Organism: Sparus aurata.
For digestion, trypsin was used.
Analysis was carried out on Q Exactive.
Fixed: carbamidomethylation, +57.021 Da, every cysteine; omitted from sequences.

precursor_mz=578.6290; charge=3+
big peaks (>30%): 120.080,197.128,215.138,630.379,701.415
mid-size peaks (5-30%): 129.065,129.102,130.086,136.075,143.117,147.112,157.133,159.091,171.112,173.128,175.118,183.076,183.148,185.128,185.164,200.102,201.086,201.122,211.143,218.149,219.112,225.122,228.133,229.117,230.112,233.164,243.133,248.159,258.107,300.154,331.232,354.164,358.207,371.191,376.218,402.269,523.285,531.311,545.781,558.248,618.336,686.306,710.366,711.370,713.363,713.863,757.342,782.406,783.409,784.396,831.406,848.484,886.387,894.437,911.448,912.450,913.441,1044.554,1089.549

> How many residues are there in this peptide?
The peptide has 16 residues.

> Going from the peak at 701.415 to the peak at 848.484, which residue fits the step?
A gap of 147.069 fits phenylalanine (F), residue mass 147.068.

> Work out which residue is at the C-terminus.
K = lysine.

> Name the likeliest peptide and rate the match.
  AQTQEQAEFAVEALAK	99%

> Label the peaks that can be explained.
120.080 imm(F); 630.379 y6; 701.415 y7; 147.112 y1; 129.102 y1-18; 848.484 y8; 531.311 y5; 200.102 b2; 130.086 y1-17; 218.149 y2; 300.154 AVE internal; 183.076 b2-17; 402.269 y4; 558.248 b5; 331.232 y3; 201.122 y2-17; 686.306 b6; 886.387 b8; 757.342 b7; 371.191 AVEA internal

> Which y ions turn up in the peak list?
y1, y2, y3, y4, y5, y6, y7 and y8.